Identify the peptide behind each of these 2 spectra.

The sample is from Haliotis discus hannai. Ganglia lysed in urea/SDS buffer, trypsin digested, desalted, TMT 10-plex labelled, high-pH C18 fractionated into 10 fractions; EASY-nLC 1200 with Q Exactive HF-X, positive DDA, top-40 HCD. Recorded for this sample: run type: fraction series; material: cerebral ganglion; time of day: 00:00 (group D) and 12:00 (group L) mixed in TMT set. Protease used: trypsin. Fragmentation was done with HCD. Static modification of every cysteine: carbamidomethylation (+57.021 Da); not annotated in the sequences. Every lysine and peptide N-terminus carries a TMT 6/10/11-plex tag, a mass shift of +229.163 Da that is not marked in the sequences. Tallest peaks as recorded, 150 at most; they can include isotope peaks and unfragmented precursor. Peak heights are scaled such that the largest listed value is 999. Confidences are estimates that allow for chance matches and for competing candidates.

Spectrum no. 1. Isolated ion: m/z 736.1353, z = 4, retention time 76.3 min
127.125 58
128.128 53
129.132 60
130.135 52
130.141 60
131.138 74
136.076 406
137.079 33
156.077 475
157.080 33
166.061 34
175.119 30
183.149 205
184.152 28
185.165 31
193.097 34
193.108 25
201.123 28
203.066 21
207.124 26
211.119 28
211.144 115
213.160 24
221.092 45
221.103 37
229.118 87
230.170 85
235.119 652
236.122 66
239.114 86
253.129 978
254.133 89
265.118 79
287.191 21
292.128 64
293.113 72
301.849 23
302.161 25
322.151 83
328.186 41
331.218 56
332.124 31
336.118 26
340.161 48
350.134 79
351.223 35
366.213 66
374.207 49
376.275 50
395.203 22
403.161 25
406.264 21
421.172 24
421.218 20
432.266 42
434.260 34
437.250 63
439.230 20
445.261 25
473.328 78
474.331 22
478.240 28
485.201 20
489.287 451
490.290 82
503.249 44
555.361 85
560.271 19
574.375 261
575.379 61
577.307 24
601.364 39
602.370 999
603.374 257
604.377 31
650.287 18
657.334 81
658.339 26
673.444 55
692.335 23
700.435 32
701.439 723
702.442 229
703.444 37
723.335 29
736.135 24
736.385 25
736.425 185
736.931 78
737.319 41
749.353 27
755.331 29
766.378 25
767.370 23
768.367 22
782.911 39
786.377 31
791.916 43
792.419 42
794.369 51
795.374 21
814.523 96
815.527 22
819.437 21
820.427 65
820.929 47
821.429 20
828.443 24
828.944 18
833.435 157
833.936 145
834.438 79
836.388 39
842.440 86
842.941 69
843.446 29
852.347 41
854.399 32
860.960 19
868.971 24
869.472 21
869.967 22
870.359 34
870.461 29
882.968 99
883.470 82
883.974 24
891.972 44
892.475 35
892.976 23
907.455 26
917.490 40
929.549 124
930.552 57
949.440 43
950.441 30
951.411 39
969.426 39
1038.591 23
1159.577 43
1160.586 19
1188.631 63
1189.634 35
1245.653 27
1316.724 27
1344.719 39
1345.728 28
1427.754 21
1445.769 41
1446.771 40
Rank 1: TTGIVLDSGDGVTHTVPIYEGYALPH
P(correct): 0.99
Alternative assignments: none
Calculated monoisotopic mass: 2940.5072 Da; Mass error: +1.7 ppm
Peak assignments:
156.077  y1
253.129  y2
366.213  y3
437.250  y4
657.334  y6
786.377  y7
949.440  y8
1159.577  y10
331.218  b1
432.266  b2
489.287  b3
602.370  b4
701.439  b5
814.523  b6
929.549  b7
1188.631  b10
1245.653  b11
1344.719  b12
1445.769  b13
791.916  b14++
842.440  b15++
891.972  b16++
235.119  y2-H2O
1427.754  b13-H2O
782.911  b14-H2O++
833.435  b15-H2O++
882.968  b16-H2O++
574.375  a4
673.444  a5
1316.724  a12
736.135  precursor++++
183.149  internal PI-CO
185.165  internal IV-CO
193.097  internal GY-CO
201.123  internal VT
203.066  internal DS
211.119  internal TH-CO
211.144  internal PI
213.160  internal IV
221.092  internal GY
221.103  internal TH-H2O
229.118  internal LD
239.114  internal TH
265.118  internal YE-CO
292.128  internal GYA
293.113  internal YE
322.151  internal THT-H2O
328.186  internal VLD
332.124  internal YEG-H2O
340.161  internal THT
350.134  internal YEG
374.207  internal PIY
395.203  internal GVTH
421.172  internal EGYA
439.230  internal VTHT
503.249  internal PIYE
560.271  internal PIYEG
723.335  internal PIYEGY
136.076  Y immonium
230.170  whole tag
127.125  reporter ion
128.128  reporter ion
129.132  reporter ion
130.135  reporter ion
130.141  reporter ion
131.138  reporter ion
137.079  Y immonium isotope
157.080  y1 isotope
184.152  internal PI-CO isotope
236.122  y2-H2O isotope
254.133  y2 isotope
490.290  b3 isotope
575.379  a4 isotope
603.374  b4 isotope
604.377  b4 2nd isotope
658.339  y6 isotope
702.442  b5 isotope
703.444  b5 2nd isotope
736.385  precursor++++ isotope
792.419  b14++ isotope
815.527  b6 isotope
833.936  b15-H2O++ isotope
834.438  b15-H2O++ 2nd isotope
842.941  b15++ isotope
843.446  b15++ 2nd isotope
883.470  b16-H2O++ isotope
883.974  b16-H2O++ 2nd isotope
892.475  b16++ isotope
892.976  b16++ 2nd isotope
930.552  b7 isotope
950.441  y8 isotope
1160.586  y10 isotope
1189.634  b10 isotope
1345.728  b12 isotope
1446.771  b13 isotope

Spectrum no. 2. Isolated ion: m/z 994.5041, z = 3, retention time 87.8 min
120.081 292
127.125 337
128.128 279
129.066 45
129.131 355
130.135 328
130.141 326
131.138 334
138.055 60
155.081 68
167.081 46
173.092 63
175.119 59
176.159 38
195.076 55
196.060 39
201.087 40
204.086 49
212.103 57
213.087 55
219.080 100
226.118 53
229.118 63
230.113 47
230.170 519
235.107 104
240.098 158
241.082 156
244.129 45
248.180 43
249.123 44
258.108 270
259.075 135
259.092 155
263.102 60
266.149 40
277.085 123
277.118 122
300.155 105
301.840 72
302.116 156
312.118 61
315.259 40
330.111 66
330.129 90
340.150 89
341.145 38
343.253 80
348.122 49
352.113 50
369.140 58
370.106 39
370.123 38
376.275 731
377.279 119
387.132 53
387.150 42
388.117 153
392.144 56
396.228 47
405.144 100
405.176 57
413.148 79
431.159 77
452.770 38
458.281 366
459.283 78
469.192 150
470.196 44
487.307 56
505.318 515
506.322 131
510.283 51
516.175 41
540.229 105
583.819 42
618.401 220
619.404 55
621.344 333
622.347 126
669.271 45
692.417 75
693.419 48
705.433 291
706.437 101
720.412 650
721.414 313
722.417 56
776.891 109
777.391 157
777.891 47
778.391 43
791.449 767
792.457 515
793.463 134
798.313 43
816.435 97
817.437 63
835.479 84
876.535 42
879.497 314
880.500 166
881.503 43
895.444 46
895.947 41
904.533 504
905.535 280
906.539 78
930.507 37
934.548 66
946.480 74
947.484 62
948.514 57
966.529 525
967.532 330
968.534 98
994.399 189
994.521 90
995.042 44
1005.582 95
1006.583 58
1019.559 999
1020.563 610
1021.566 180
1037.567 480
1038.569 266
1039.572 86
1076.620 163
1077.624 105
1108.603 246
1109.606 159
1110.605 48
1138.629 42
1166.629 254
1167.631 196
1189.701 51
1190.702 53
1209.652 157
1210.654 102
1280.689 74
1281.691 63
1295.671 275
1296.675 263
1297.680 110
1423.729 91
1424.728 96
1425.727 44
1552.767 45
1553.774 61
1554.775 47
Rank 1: LDYVALDFEQEM[Oxidation]ATAASSSSLEK via the M+2 peak
P(correct): 0.99
Alternative assignments: none
Calculated monoisotopic mass: 2978.4836 Da
Peak assignments:
376.275  y1
505.318  y2
618.401  y3
705.433  y4
879.497  y6
966.529  y7
1037.567  y8
1108.603  y9
1209.652  y10
1280.689  y11
343.253  b1
458.281  b2
621.344  b3
720.412  b4
791.449  b5
904.533  b6
1019.559  b7
1166.629  b8
1295.671  b9
1423.729  b10
1552.767  b11
487.307  y2-H2O
948.514  y7-H2O
510.283  y8-H2O++
315.259  a1
692.417  a4
876.535  a6
1138.629  a8
155.081  internal AT-H2O
173.092  internal AT
212.103  internal AAS-H2O
219.080  internal M[Oxidation]A
226.118  internal ATA-H2O
229.118  internal LD
230.113  internal AAS
235.107  internal DF-CO
240.098  internal EQ-H2O
244.129  internal ATA
249.123  internal FE-CO
258.108  internal EQ
259.075  internal EM[Oxidation]-H2O
263.102  internal DF
277.085  internal EM[Oxidation]
277.118  internal FE
300.155  internal ALD
330.111  internal EM[Oxidation]A-H2O
348.122  internal EM[Oxidation]A
369.140  internal EQE-H2O
387.132  internal QEM[Oxidation]-H2O
387.150  internal EQE
392.144  internal DFE
405.144  internal QEM[Oxidation]
405.176  internal FEQ
120.081  F immonium
230.170  whole tag
127.125  reporter ion
128.128  reporter ion
129.131  reporter ion
130.135  reporter ion
130.141  reporter ion
131.138  reporter ion
377.279  y1 isotope
459.283  b2 isotope
506.322  y2 isotope
619.404  y3 isotope
622.347  b3 isotope
693.419  a4 isotope
706.437  y4 isotope
721.414  b4 isotope
722.417  b4 2nd isotope
792.457  b5 isotope
793.463  b5 2nd isotope
880.500  y6 isotope
881.503  y6 2nd isotope
905.535  b6 isotope
906.539  b6 2nd isotope
967.532  y7 isotope
968.534  y7 2nd isotope
1020.563  b7 isotope
1021.566  b7 2nd isotope
1038.569  y8 isotope
1039.572  y8 2nd isotope
1109.606  y9 isotope
1110.605  y9 2nd isotope
1167.631  b8 isotope
1210.654  y10 isotope
1281.691  y11 isotope
1296.675  b9 isotope
1297.680  b9 2nd isotope
1424.728  b10 isotope
1425.727  b10 2nd isotope
1553.774  b11 isotope
1554.775  b11 2nd isotope